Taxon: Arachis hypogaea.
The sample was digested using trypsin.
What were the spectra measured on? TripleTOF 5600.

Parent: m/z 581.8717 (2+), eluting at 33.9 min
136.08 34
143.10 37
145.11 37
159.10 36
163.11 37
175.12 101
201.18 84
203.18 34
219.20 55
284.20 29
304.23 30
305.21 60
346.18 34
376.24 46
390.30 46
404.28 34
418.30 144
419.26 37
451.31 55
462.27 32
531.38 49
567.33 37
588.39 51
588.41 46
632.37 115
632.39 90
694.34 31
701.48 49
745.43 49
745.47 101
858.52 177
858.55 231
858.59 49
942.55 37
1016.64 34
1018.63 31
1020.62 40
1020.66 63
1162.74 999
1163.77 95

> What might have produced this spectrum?
[iTRAQ8plex]-LIGLVTSR 95%

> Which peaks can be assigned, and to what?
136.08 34 none
143.10 37 none
145.11 37 none
159.10 36 none
163.11 37 none
175.12 101 y1
201.18 84 none
203.18 34 none
219.20 55 none
284.20 29 none
304.23 30 none
305.21 60 none
346.18 34 none
376.24 46 none
390.30 46 a1
404.28 34 none
418.30 144 b1
419.26 37 none
451.31 55 none
462.27 32 y4
531.38 49 b2
567.33 37 none
588.39 51 b3
588.41 46 none
632.37 115 y6
632.39 90 none
694.34 31 none
701.48 49 b4
745.43 49 none
745.47 101 y7
858.52 177 none
858.55 231 none
858.59 49 none
942.55 37 none
1016.64 34 none
1018.63 31 none
1020.62 40 none
1020.66 63 none
1162.74 999 parent
1163.77 95 none

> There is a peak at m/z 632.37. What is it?
The peak at m/z 632.37 belongs to y6, i.e. the last 6 residues (GLVTSR), charge 1+.